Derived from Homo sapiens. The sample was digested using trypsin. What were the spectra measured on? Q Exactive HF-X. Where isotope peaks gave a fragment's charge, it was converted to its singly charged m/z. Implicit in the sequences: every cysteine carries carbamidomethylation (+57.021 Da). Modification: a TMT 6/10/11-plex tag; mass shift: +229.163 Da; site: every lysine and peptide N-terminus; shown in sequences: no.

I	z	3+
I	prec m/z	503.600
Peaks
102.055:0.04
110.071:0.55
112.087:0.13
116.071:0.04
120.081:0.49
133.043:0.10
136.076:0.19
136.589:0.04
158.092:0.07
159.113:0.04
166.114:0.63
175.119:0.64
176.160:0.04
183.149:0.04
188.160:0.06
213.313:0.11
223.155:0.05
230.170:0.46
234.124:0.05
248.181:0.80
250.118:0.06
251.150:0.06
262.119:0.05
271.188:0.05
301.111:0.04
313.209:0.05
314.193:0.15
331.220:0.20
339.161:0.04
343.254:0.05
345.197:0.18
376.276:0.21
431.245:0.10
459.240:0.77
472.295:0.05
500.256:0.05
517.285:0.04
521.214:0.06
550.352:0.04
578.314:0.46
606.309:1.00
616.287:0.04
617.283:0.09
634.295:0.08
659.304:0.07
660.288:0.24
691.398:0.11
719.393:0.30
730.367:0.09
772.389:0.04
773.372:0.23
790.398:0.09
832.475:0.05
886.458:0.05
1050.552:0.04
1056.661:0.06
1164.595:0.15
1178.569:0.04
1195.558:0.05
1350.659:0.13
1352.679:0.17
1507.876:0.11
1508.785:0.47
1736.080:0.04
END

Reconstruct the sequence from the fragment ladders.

The precursor sits at m/z 503.600 with charge 3+, so the neutral mass is 1507.778 Da.

Reading from the C-terminal end, the y series starts at water plus a proton (19.018):
y1 175.119: +156.101 = R
y2 331.220: +156.101 = R
y ion 517.285: +186.065 = perhaps W, or A + D, or E + G (order unknown)
y ion 790.398: +273.113 = perhaps C(+57.02) + L/I, or S + W (order unknown)
y ion 1050.552: +260.154 = perhaps F + L/I (order unknown)
y ion 1164.595: +114.043 = N
The gap from the last y ion to the whole peptide (MH+) is 344.19, which corresponds to D with the terminal +229.16

b series, reading in from the N-terminus, initial value a proton (1.007):
b1 345.197: +344.190 = D with the terminal +229.16
b2 459.240: +114.043 = N
b3 606.309: +147.069 = F
b4 719.393: +113.084 = L/I
b5 832.475: +113.082 = L/I
b ion 1178.569: +346.094 = perhaps C(+57.02) + W (order unknown)
The whole peptide (MH+ - H2O) lies 312.21 above the last b ion, matching possibly R + R

Given the precursor mass, the b ion at 832.475 and the y ion at 517.285 break bonds that are 160.03 apart: C(+57.02)

These singly charged ions give only part of the sequence: DNFLLC<gap 186.065>RR. Any L could be I.

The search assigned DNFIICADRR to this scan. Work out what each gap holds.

AD accounts for the 186.065 gap (calc. 186.064).
The peptide's calculated mass is 1507.777 Da.

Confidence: 99%
Peak assignments:
112.09  imm. R-NH3
120.08  imm. F
133.04  imm. C(cam)
158.09  y1-NH3+
166.11  y2++
175.12  y1+
230.17  whole tag
234.12  NF-CO internal
262.12  NF internal
313.21  y2-H2O+
314.19  y2-NH3+
331.22  y2+
339.16  y5++
345.20  b1+
431.25  a2+
459.24  b2+
500.26  y4-NH3+
517.29  y4+
578.31  a3+
606.31  b3+
659.30  y5-H2O+
660.29  y5-NH3+
691.40  a4+
719.39  b4+
772.39  y6-H2O+
773.37  y6-NH3+
790.40  y6+
832.48  b5+
886.46  y7-NH3+
1050.55  y8+
1164.60  y9+
1178.57  b8+
1508.79  precursor+